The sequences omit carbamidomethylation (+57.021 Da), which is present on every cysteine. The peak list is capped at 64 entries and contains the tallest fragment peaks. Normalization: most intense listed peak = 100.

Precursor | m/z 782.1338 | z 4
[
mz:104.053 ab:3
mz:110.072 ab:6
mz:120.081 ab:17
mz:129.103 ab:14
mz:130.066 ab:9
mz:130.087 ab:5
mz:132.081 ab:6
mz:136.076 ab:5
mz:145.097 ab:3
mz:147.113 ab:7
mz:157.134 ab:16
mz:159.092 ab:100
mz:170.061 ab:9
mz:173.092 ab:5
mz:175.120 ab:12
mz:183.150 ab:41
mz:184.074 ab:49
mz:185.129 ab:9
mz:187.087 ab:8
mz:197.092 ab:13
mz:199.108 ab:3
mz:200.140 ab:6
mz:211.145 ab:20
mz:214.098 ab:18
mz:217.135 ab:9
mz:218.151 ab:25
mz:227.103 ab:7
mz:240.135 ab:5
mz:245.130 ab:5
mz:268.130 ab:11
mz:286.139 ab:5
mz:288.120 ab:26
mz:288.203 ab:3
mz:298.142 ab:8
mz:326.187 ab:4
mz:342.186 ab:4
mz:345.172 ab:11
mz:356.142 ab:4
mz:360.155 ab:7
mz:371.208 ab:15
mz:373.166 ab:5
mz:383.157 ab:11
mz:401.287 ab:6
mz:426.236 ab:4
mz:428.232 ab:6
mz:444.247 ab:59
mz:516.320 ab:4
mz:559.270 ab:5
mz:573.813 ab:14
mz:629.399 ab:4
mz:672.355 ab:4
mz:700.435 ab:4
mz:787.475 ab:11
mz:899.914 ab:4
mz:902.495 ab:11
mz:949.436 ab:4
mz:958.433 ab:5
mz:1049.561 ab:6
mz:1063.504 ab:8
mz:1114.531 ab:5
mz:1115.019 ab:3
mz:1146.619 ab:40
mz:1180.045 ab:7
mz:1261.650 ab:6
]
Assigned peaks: 147.113 (y1 +K) | 218.151 (y2 +A) | 444.247 (y4 +PE) | 559.270 (y5 +D) | 672.355 (y6 +I) | 1114.531 (y19++) | 1180.045 (y20++ +M) | 185.129 (b2 +AL) | 371.208 (b3 +W) | 129.103 (y1-H2O) | 130.087 (y1-NH3) | 200.140 (y2-H2O) | 426.236 (y4-H2O) | 157.134 (a2) | 298.142 (int(PEA)) | 342.186 (int(PIM)) | 104.053 (imm(M)) | 110.072 (imm(H)) | 120.081 (imm(F)) | 159.092 (imm(W))
Top candidate: ALWWPIMSADEIEREFHDQVIDPEAK (strong, 90%)
Mods: none
Share of listed intensity explained: 41%
Cleavages seen: 9 of 25
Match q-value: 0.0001
From protein: NADH-ubiquinone oxidoreductase 40 kDa subunit, mitochondrial (nuo40, P25284)
Residues: 301-326
Measured neutral mass: 3124.506 Da

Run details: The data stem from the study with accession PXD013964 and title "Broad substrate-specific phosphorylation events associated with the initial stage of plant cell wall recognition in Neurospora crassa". The origin of the sample is Neurospora crassa. Sample conditions: strain: FGSC 2489; genotype: wild type; medium: Vogel's salts, pre-grown on 2% sucrose; treatment: D-xylose; dose: 2 mM; time: 2 minute. The protein sample was treated with trypsin for digestion. Measured on Q Exactive.